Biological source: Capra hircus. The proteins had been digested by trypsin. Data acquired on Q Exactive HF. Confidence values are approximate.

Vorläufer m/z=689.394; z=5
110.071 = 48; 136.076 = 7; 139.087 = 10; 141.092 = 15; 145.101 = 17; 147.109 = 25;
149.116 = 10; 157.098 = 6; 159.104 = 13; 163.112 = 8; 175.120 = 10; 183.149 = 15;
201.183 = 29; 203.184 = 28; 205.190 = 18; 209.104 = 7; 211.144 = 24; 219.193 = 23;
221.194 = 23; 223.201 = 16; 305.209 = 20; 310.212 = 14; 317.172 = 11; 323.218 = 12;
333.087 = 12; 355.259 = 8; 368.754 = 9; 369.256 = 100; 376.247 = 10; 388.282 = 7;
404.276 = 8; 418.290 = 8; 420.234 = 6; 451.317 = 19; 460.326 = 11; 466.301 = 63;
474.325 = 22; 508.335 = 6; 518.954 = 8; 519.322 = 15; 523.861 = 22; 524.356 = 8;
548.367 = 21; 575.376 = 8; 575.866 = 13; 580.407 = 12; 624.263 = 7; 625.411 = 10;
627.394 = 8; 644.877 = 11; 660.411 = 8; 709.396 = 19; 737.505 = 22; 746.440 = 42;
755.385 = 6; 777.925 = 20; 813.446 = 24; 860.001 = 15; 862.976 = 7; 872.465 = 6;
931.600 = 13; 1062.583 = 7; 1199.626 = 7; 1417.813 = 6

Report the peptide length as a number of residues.
Length: 22 residues.

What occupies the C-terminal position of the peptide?
K = lysine.

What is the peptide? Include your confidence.
[iTRAQ8plex]-K[iTRAQ8plex]PLVLC[Carbamidomethyl]GDLNVAHEEIDLRNPK[iTRAQ8plex]
Match probability: 99%

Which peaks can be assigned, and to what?
110.071 -> H immonium, 183.149 -> PL-CO internal, 209.104 -> AH internal, 211.144 -> PL internal, 305.209 -> cleaved tag, 310.212 -> PLV internal, 333.087 -> C[Carbamidomethyl]GD internal, 369.256 -> b1^2, 451.317 -> y1, 466.301 -> y5^2, 474.325 -> b3^2, 518.954 -> y10^3, 523.861 -> b4^2, 548.367 -> y2, 580.407 -> b5^2, 644.877 -> y8^2, 660.411 -> b6^2, 709.396 -> y9^2, 737.505 -> b1, 746.440 -> b8^2, 777.925 -> y10^2, 813.446 -> y11^2, 860.001 -> b10^2, 862.976 -> y12^2, 931.600 -> y5, 1062.583 -> y16^2, 1417.813 -> y9

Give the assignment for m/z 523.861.
The peak at m/z 523.861 is the ion b4^2, which here means the first 4 residues (KPLV), charge 2+.

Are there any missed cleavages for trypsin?
1 altogether: after R19.

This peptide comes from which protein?
DNA repair nuclease/redox regulator APEX1 (A0A8C2RNZ8), residues 205 to 226 (other genes whose proteins hold it: 4).